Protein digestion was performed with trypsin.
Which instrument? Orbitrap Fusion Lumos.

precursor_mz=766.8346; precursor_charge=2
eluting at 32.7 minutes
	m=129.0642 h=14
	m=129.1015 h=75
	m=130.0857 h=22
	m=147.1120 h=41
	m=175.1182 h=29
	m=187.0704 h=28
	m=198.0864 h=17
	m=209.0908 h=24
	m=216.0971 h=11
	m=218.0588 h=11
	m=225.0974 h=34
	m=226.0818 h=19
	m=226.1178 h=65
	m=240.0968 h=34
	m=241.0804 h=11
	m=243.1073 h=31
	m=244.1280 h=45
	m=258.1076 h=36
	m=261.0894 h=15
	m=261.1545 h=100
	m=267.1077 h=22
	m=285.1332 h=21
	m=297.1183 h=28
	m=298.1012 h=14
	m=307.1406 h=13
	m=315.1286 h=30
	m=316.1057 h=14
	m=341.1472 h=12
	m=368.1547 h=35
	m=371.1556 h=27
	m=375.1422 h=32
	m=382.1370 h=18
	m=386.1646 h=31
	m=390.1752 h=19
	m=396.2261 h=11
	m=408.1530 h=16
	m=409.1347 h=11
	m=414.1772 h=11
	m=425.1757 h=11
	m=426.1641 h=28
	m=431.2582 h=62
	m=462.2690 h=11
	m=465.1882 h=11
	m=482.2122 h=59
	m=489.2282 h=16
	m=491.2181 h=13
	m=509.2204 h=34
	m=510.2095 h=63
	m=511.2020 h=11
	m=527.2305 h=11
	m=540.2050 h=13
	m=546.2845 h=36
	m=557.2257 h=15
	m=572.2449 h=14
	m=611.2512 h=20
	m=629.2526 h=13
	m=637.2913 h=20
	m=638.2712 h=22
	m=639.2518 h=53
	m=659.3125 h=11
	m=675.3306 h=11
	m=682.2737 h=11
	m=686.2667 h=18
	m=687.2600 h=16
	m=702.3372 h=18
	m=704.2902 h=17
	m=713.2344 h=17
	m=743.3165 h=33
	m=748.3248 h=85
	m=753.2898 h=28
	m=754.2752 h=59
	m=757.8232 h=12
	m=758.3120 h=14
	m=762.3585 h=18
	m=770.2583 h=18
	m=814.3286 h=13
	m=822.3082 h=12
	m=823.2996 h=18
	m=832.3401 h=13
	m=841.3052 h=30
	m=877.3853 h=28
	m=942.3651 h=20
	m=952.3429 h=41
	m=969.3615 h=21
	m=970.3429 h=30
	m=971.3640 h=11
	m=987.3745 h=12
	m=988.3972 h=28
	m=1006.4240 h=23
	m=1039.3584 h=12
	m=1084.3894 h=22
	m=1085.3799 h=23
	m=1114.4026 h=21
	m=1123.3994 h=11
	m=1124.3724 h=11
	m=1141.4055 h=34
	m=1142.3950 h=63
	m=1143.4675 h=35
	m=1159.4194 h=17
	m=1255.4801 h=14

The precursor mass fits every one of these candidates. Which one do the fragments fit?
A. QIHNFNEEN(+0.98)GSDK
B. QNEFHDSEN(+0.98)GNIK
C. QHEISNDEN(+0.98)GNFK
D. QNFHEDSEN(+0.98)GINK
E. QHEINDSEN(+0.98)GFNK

Option D. The counts of b and y ions that match are 1 for A, 9 for B, 1 for C, 14 for D and 2 for E.

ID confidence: 99%
Interpreted peaks:
ion	m/z
y2	261.1545
y1-H2O	129.1015
b4-NH3	510.2095
b10-NH3	1142.3950
y4	431.2582
b6-NH3	754.2752
b5-NH3	639.2518
y2-NH3	244.1280
y1	147.1120
y5	546.2845
b2-H2O	225.0974
b10-H2O	1141.4055
b4-H2O	509.2204
b2	243.1073
b8-NH3	970.3429
b7-NH3	841.3052
b6-H2O	753.2898
y8	877.3853
y9	1006.4240
b9-NH3	1085.3799
b9-H2O	1084.3894
y1-NH3	130.0857
int(HE)	267.1077
b8-H2O	969.3615
int(FH)	285.1332
b3	390.1752
b2-NH3	226.0818
y7	762.3585
b10	1159.4194
y10^2+	572.2449
b11-NH3	1255.4801
precursor-NH3^2+	758.3120
precursor-H2O^2+	757.8232
b8	987.3745
y6	675.3306
b4	527.2305
int(FHE)	414.1772